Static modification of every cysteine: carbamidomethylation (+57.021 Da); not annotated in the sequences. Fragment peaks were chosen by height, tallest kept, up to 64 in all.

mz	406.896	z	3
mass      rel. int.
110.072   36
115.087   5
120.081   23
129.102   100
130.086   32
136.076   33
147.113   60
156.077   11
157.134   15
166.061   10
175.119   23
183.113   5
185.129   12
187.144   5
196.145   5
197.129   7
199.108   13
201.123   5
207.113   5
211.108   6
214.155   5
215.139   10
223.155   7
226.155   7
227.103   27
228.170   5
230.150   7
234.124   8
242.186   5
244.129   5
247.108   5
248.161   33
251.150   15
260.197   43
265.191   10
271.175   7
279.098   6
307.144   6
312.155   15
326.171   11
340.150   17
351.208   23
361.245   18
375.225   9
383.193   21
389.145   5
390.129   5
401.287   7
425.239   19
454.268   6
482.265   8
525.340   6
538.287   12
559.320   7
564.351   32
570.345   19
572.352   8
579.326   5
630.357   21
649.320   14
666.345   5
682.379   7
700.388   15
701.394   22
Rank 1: VKPEVQYDLK
Chance of being right: 0.99
Molecular formula: C56H91N13O17
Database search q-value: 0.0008
Observed mass: 1217.666 Da
Stretches of unproven order: V1-K2, P3-E4
Annotation: 129.102 = y(1)-H2O; 130.086 = y(1)-NH3; 136.076 = immonium Y; 147.113 = y(1); 228.170 = b(2); 242.186 = y(2)-H2O; 260.197 = y(2); 326.171 = internal-PEV; 375.225 = y(3); 454.268 = b(4); 538.287 = y(4); 649.320 = y(5)-NH3; 666.345 = y(5)

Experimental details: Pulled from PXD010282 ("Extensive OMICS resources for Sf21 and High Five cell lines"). Species listed for the study: Spodoptera frugiperda and Trichoplusia ni. Sample details: strain: Sf21; material: cells; extract: tryptic peptides, high pH reversed-phase prefractionated; method: MaxQuant Andromeda peak list, HCD FTMS. Cleavage enzyme: trypsin. These are deconvoluted peaks, so an ion of higher charge, the precursor included, can appear at its 1+ m/z.